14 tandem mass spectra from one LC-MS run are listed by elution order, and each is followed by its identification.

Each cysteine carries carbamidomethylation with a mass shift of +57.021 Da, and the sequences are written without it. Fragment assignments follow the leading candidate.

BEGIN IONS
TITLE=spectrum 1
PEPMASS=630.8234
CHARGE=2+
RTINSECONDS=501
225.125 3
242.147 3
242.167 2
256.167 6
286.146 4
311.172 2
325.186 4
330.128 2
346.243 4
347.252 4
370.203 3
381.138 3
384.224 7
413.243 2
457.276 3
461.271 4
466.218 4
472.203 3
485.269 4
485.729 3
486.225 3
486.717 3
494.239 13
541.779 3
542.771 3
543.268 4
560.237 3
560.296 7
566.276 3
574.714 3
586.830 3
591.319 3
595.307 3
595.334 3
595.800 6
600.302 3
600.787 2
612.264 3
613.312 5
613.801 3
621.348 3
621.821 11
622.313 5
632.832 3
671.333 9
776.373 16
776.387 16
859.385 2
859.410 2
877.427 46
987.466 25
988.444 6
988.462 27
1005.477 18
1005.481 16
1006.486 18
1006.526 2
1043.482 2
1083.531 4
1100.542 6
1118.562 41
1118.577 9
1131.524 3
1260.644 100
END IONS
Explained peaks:
242.147 → int IQ
256.167 → b3
346.243 → y3
384.224 → b4
457.276 → a5
461.271 → y4
485.269 → b5
494.239 → y9-H2O²⁺
595.307 → y11²⁺
621.821 → prec-H2O²⁺
622.313 → prec-NH3²⁺
671.333 → b7
776.373 → y7
859.410 → y8-H2O
877.427 → y8
987.466 → y9-H2O
988.462 → y9-NH3
1005.481 → y9
1006.486 → y9 iso1
1043.482 → b10
1100.542 → y10-H2O
1118.562 → y10
1260.644 → prec
Top candidate: AAIQTGEEDKAK, high
Modifications: none
Molecular formula: C52H89N15O21
Taxon: Flavobacterium johnsoniae

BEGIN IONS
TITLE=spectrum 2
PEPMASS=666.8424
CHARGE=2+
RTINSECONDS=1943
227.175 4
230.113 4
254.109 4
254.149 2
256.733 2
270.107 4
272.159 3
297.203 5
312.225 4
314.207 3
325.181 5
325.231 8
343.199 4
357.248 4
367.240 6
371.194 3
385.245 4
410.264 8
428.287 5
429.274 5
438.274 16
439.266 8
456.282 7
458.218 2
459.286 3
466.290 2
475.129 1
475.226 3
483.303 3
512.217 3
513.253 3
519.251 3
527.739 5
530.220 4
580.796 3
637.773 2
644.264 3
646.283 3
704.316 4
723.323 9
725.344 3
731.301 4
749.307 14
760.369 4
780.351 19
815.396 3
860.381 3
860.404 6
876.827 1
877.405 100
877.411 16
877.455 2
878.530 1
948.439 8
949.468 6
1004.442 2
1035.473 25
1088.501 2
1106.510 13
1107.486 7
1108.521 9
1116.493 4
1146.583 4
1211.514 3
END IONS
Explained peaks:
227.175 → b2
230.113 → int ASA
254.149 → int LAS-H2O
270.107 → int GPD
272.159 → int LAS
343.199 → int LASA
357.248 → a4
385.245 → b4
428.287 → a5
438.274 → b5-H2O
456.282 → b5
530.220 → int PGPDY
644.264 → int PGPDYN
723.323 → y6
780.351 → y7
860.381 → y8-NH3
877.405 → y8
948.439 → y9
1035.473 → y10
1088.501 → y11-H2O
1106.510 → y11
Top candidate: LLASAPGPDYNSK, high
Modifications: none
Molecular formula: C59H93N15O20
Taxon: Flavobacterium johnsoniae

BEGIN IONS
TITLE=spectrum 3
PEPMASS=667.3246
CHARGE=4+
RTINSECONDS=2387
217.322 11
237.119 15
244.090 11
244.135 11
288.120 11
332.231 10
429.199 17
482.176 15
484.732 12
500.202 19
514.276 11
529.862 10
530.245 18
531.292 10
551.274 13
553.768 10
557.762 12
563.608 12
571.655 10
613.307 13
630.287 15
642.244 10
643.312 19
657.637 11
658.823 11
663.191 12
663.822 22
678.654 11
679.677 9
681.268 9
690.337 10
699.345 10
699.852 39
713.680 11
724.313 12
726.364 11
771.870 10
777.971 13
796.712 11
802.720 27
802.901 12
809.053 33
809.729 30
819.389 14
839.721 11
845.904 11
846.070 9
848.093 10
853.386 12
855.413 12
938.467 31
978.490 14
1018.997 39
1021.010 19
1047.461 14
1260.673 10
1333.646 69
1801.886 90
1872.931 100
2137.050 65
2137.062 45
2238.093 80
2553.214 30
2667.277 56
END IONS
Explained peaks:
288.120 → int GET
332.231 → y3
429.199 → b4
530.245 → b5
563.608 → y14³⁺
690.337 → y12-H2O²⁺
699.345 → y12²⁺
771.870 → y13-H2O²⁺
978.490 → b9
1333.646 → prec²⁺
1801.886 → y15
1872.931 → y16
2137.050 → y18
2238.093 → y19
2553.214 → y22
Top candidate: IEGETTYAIQYHPEVYHSTDGKK, fairly high
Modifications: none
Molecular formula: C119H176N30O40
Taxon: Flavobacterium johnsoniae

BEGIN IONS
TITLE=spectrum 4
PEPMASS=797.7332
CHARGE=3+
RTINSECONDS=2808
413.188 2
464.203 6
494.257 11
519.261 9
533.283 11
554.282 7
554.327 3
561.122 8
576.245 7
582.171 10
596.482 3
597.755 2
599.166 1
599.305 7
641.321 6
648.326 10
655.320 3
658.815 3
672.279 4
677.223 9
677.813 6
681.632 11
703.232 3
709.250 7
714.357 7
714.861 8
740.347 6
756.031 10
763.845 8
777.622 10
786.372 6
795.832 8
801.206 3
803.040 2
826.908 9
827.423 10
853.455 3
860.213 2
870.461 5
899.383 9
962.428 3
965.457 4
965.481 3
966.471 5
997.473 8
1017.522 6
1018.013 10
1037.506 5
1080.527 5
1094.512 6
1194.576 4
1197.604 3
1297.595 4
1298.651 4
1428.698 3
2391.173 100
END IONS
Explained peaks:
554.282 → y4
599.305 → b10²⁺
641.321 → b11-NH3²⁺
740.347 → y5
965.481 → y7
997.473 → b8
1017.522 → y17²⁺
1080.527 → b9-H2O
1194.576 → y10
1197.604 → b10
1298.651 → b11
2391.173 → prec
Top candidate: NDKHNFQLTVTGAPQWHNQR, fairly high
Modifications: none
Molecular formula: C104H155N35O31
Taxon: Flavobacterium johnsoniae

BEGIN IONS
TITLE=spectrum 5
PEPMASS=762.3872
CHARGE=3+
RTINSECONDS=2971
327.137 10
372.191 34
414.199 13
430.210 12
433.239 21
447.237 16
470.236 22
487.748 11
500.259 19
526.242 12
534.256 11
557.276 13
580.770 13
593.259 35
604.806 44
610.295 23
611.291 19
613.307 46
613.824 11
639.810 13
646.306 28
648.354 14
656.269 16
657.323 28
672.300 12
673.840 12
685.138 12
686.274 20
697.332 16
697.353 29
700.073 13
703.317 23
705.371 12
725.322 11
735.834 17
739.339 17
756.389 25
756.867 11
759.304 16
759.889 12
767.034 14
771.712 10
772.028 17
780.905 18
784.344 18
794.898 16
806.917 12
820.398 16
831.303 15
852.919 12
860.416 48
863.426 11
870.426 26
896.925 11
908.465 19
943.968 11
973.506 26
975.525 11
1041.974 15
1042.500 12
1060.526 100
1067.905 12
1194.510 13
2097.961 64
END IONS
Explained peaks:
372.191 → b3
433.239 → y4
470.236 → int NQNL
604.806 → b11-NH3²⁺
613.307 → b11²⁺
657.323 → b6
697.353 → y6
756.389 → b7
756.867 → y13-NH3²⁺
794.898 → b14²⁺
860.416 → y7
870.426 → b8
973.506 → y8
1042.500 → y9-H2O
1060.526 → y9
Top candidate: KQDPTSVNQNLSLYYTQSAK, fairly high
Modifications: none
Molecular formula: C99H157N27O35
Taxon: Flavobacterium johnsoniae

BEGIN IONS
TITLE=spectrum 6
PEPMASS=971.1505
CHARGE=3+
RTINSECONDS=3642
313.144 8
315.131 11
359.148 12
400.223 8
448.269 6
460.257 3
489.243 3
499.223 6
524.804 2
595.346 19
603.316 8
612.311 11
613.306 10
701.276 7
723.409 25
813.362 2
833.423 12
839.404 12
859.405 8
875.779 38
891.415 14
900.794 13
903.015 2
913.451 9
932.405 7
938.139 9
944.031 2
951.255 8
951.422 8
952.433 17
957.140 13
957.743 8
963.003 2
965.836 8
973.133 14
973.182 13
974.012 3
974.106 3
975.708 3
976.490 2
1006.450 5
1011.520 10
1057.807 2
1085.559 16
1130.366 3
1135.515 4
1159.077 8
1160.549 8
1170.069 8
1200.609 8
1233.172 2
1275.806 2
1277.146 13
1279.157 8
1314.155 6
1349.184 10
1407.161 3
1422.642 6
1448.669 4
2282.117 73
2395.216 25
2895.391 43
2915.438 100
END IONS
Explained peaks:
315.131 → int DAAG
448.269 → y4
499.223 → b6-H2O
524.804 → y9²⁺
595.346 → y5
612.311 → b7-H2O
723.409 → y13²⁺
891.415 → b9
932.405 → b18²⁺
1006.450 → b10
1277.146 → y23²⁺
2282.117 → y20
2395.216 → y21
Top candidate: TDAAGTINFDEHGHPSNVKPLDFSITK, fairly high
Modifications: none
Molecular formula: C128H195N35O43
Taxon: Flavobacterium johnsoniae

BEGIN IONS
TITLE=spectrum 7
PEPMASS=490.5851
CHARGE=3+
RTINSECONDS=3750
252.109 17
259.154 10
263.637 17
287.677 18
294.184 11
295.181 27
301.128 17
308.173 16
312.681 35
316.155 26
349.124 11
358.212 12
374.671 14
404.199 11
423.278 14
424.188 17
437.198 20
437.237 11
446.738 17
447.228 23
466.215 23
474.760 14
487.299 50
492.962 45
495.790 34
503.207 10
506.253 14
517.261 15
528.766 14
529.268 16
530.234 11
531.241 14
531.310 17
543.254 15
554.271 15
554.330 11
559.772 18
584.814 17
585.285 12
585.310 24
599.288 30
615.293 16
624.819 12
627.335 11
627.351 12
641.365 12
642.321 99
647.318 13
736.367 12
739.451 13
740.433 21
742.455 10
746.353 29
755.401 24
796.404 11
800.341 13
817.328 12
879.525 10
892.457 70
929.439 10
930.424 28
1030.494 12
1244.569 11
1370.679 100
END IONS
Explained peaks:
294.184 → y2
446.738 → y7²⁺
506.253 → b9-H2O²⁺
554.330 → y4
584.814 → y9²⁺
641.365 → y5
642.321 → y10²⁺
755.401 → y6
892.457 → y7
1370.679 → y11
Top candidate: VSDLYHNSLFFK, high
Modifications: none
Molecular formula: C70H100N16O19
Taxon: Flavobacterium johnsoniae

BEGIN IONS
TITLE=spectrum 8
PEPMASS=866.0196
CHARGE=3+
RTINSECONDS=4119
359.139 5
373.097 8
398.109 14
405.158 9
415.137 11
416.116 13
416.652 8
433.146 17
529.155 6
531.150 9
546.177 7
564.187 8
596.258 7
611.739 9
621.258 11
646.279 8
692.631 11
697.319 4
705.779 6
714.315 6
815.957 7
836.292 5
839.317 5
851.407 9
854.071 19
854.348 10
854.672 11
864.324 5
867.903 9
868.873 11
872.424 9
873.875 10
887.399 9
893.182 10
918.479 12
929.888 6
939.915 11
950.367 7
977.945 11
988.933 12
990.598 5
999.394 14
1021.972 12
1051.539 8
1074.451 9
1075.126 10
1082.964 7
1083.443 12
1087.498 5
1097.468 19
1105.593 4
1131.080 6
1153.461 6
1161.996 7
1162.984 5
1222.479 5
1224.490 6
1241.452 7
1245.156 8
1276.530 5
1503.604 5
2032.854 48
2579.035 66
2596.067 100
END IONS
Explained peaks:
415.137 → b4-H2O
416.116 → b4-NH3
433.146 → b4
546.177 → b5-H2O
564.187 → b5
596.258 → y4
873.875 → y14²⁺
950.367 → b17²⁺
1222.479 → b12
1503.604 → y11
2032.854 → y17
Top candidate: CNGTMGTQGSVEFMFDHTCNFR, fairly high
Modifications: only the fixed ones
Molecular formula: C107H158N32O36S4
Taxon: Flavobacterium johnsoniae

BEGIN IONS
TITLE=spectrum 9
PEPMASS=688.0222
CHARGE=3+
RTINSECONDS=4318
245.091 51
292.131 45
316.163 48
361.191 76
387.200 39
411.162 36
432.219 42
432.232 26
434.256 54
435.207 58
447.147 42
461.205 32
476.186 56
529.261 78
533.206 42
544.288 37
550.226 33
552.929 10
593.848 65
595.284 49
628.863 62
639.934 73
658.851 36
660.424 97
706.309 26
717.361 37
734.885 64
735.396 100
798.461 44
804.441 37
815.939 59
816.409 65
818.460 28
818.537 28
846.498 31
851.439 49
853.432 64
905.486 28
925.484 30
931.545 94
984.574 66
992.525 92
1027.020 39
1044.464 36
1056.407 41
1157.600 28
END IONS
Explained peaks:
361.191 → b3
432.219 → b4
595.284 → b5
706.309 → b7-NH3
734.885 → b14-NH3²⁺
818.460 → y7
851.439 → y16²⁺
905.486 → y8
992.525 → y9
Top candidate: VNFAYAGALYSSIKDSEVK, fairly high
Modifications: none
Molecular formula: C94H144N22O30

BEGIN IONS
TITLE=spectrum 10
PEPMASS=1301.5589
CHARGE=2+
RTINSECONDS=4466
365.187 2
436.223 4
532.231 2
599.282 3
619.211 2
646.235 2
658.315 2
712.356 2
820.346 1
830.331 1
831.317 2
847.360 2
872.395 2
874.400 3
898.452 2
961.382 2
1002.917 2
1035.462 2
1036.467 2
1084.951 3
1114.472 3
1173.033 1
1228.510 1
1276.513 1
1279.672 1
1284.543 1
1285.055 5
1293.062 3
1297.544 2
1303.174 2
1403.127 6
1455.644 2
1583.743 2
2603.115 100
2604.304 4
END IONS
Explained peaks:
365.187 → y3
436.223 → y4
599.282 → y5
712.356 → y6
872.395 → y7
1035.462 → y8
1036.467 → y8 iso1
1228.510 → y21-NH3²⁺
1276.513 → b11-H2O
1293.062 → prec-NH3²⁺
Top candidate: EMSANQWMSTQTTAYCLYAMSK, fairly high
Modifications: only the fixed ones
Molecular formula: C110H168N28O37S4
Taxon: Flavobacterium johnsoniae

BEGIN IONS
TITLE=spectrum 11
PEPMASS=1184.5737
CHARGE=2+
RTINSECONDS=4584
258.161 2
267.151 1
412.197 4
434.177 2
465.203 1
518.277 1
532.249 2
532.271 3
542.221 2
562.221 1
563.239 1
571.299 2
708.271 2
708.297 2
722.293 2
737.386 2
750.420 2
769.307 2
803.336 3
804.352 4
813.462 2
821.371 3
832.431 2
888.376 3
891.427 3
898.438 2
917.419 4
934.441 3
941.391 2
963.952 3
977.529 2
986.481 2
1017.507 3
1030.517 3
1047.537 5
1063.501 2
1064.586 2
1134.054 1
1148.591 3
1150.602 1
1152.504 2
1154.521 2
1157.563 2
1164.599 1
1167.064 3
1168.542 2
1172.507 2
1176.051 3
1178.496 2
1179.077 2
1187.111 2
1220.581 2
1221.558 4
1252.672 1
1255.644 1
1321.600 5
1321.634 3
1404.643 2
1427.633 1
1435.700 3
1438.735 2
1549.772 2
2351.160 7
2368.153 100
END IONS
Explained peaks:
465.203 → b4
518.277 → y4
562.221 → b5-NH3
708.271 → b6
804.352 → b7-NH3
821.371 → b7
832.431 → y7
917.419 → b8-NH3
934.441 → b8
1030.517 → b9-NH3
1047.537 → b9
1134.054 → y20²⁺
1148.591 → b10
1176.051 → prec-NH3²⁺
1220.581 → y11
1321.600 → y12
2368.153 → prec
Top candidate: TSFENELLITGDDTLNSELEK, fairly high
Modifications: none
Molecular formula: C101H162N24O41
Taxon: Flavobacterium johnsoniae

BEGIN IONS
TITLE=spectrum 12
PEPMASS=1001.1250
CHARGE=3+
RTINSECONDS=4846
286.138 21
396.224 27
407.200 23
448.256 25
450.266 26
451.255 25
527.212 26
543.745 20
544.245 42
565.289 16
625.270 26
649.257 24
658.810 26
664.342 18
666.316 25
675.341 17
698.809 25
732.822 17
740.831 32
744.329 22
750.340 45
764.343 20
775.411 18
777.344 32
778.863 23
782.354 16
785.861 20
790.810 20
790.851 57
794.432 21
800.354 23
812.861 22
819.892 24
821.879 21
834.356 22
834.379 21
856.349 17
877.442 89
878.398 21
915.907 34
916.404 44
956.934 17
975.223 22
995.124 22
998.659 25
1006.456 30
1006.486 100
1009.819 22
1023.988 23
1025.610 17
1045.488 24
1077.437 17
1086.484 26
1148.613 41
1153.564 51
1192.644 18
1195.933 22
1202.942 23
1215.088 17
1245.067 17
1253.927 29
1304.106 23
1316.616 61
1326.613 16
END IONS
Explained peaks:
286.138 → int DLG
448.256 → y4
527.212 → int DYFT
658.810 → y11²⁺
666.316 → b7
744.329 → y13-NH3²⁺
877.442 → y8
995.124 → prec-H2O³⁺
1006.486 → y9
1086.484 → b11
1153.564 → y10
1316.616 → y11
Top candidate: NPTNAPAFSADYFTTSYFESNLDLGMK, fairly high
Modifications: none
Molecular formula: C135H193N31O45S
Taxon: Flavobacterium johnsoniae

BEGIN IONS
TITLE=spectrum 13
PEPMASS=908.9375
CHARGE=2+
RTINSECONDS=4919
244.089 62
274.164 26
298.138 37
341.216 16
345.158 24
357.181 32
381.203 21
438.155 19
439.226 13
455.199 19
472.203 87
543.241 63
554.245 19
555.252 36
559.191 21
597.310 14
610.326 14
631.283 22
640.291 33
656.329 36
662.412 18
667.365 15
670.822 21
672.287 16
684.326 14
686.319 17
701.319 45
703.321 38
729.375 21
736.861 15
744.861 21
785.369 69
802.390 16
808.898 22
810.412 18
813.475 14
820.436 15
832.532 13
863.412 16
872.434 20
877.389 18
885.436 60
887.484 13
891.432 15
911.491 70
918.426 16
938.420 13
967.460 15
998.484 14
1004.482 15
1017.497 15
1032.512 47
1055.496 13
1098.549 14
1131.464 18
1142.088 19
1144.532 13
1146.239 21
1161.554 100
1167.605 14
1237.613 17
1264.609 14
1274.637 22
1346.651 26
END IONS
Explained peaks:
244.089 → b2
357.181 → b3
439.226 → y3
472.203 → b4
543.241 → b5
554.245 → y4
656.329 → b6
701.319 → y5
785.369 → b7
885.436 → y7
1032.512 → y8
1098.549 → b10-H2O
1144.532 → y9-NH3
1161.554 → y9
1274.637 → y10
Top candidate: NELDALEFAIFDYEK, high
Modifications: none
Molecular formula: C84H121N17O28

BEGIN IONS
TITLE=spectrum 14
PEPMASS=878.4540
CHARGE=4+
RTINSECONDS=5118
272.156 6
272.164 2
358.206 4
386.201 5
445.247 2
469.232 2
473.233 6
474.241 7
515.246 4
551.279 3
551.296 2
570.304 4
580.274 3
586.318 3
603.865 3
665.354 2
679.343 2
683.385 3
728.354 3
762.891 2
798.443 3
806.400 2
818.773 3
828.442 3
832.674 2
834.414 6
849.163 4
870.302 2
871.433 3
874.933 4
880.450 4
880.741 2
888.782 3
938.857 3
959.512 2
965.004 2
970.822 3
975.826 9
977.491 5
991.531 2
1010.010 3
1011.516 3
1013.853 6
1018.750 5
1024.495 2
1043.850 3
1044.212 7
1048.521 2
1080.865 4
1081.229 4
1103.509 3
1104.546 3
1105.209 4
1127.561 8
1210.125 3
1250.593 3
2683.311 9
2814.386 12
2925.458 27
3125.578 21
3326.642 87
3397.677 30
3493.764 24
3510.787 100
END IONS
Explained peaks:
358.206 → a4
386.201 → b4
473.233 → b5
586.318 → b6
806.400 → y14-H2O²⁺
828.442 → b8
871.433 → y23³⁺
975.826 → y26³⁺
2683.311 → y24
2925.458 → y26
3125.578 → y28
3326.642 → y30
3397.677 → y31
Top candidate: LASNSLLEALVFAHQASENIDKTIDSFQFSSK, fairly high
Modifications: none
Molecular formula: C156H244N40O52
Taxon: Flavobacterium johnsoniae

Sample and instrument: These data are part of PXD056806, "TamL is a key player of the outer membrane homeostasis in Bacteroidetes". Sample species: Flavobacterium johnsoniae. Recorded for this sample: medium: CYE medium. Enzyme: trypsin. MS instrument: timsTOF Pro.